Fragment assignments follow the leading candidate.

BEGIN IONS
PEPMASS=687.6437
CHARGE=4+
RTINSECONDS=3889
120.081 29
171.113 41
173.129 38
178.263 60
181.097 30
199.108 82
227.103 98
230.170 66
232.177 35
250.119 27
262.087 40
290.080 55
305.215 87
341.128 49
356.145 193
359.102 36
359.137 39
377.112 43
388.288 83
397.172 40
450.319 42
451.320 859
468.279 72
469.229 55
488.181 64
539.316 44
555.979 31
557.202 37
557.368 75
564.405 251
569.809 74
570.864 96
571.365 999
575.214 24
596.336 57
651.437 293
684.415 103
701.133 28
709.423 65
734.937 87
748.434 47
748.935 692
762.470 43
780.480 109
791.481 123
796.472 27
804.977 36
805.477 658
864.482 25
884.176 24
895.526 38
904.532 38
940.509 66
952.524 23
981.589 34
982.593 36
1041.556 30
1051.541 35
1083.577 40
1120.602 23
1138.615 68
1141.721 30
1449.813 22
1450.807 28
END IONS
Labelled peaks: y1 +K[TMTpro] at 451.320; y2 +L at 564.405; y3 +S at 651.437; y4 +E at 780.480; y5 +C[Carbamidomethyl] at 940.509; y6 +T at 1041.556; y7 +P at 1138.615; y7(2+) at 569.809; b1 +[TMTpro]-Y at 468.279; b2 +A at 539.316; b3 +G at 596.336; b4 +L at 709.423; b5 +K[TMTpro] at 1141.721; b5(2+) at 571.365; b7(2+) +PE at 684.415; b8(2+) +E at 748.935; b9(2+) +L at 805.477; b11(2+) +PT at 904.532; y4-H2O at 762.470; y7-H2O at 1120.602; b9-H2O(2+) at 796.472; b11-H2O(2+) at 895.526; b14-H2O(2+) at 1083.577; int GL at 171.113; int PT-H2O at 181.097; int PT at 199.108; int PE at 227.103; int TC[Carbamidomethyl] at 262.087; int C[Carbamidomethyl]E at 290.080; int PTC[Carbamidomethyl]-H2O at 341.128; int PEE at 356.145; int C[Carbamidomethyl]ES-H2O at 359.102; int PTC[Carbamidomethyl] at 359.137; int C[Carbamidomethyl]ES at 377.112; int PEEL at 469.229; int PTC[Carbamidomethyl]E at 488.181; int PTC[Carbamidomethyl]ES at 575.214; tag ion at 305.215
Proposed peptide: [TMTpro]-YAGLK[TMTpro]PEELPTC[Carbamidomethyl]ESLK[TMTpro]
Confidence: 99%
Modifications: a TMTpro tag on the N-terminus, a TMTpro tag on K5, carbamidomethylation on C12 and a TMTpro tag on K16
Molecular formula: C105[13C]21H206N22[15N]6O36S
Calculated mass: 2746.5397 Da
Explained intensity: 82%
Bond coverage: 14 of 15
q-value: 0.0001
Order not shown by the fragments: P6-E7

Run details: Origin (species): Mus musculus. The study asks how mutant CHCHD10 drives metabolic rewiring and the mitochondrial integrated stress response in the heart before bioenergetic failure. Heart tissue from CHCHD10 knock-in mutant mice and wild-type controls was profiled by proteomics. Enzymatic digestion was performed using trypsin. Tandem mass spectra were obtained on Orbitrap Fusion Lumos by means of HCD fragmentation.